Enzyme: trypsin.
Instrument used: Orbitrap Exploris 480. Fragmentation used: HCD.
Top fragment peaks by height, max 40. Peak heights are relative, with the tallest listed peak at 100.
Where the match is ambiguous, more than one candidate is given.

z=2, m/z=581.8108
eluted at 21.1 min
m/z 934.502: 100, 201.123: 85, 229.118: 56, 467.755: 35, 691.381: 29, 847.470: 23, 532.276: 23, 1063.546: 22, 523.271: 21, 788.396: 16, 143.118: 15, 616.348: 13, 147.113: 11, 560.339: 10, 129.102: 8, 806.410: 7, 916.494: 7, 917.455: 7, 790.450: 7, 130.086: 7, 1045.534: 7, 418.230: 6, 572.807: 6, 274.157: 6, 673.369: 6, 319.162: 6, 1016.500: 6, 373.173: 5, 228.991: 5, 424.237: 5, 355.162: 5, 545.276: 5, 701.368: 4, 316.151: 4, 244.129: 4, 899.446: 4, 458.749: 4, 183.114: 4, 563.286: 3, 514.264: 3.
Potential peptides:
- VESGVMK[Methyl]VGDK (90%)
Mods: methylation on K7
Monoisotopic mass: 1161.6064 Da
Error: +0.6 ppm
Matched intensity: 86%
Cleavages seen: 9 of 10
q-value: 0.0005
Measured neutral mass: 1161.607 Da
Residues the ladder does not order: G9-D10
What each peak is: y1 147.113 | y3 319.162 | y4 418.230 | y5 560.339 | y6 691.381 | y7 790.450 | y8 847.470 | y8^2+ 424.237 | y9 934.502 | y9^2+ 467.755 | y10 1063.546 | y10^2+ 532.276 | b2 229.118 | b3 316.151 | b4 373.173 | b10 1016.500 | y1-H2O 129.102 | y1-NH3 130.086 | y2-H2O 244.129 | y6-H2O 673.369 | y9-H2O 916.494 | y9-H2O^2+ 458.749 | y10-H2O 1045.534 | y10-H2O^2+ 523.271 | b4-H2O 355.162 | a2 201.123 | prec-H2O^2+ 572.807 | int MK[Methyl] 274.157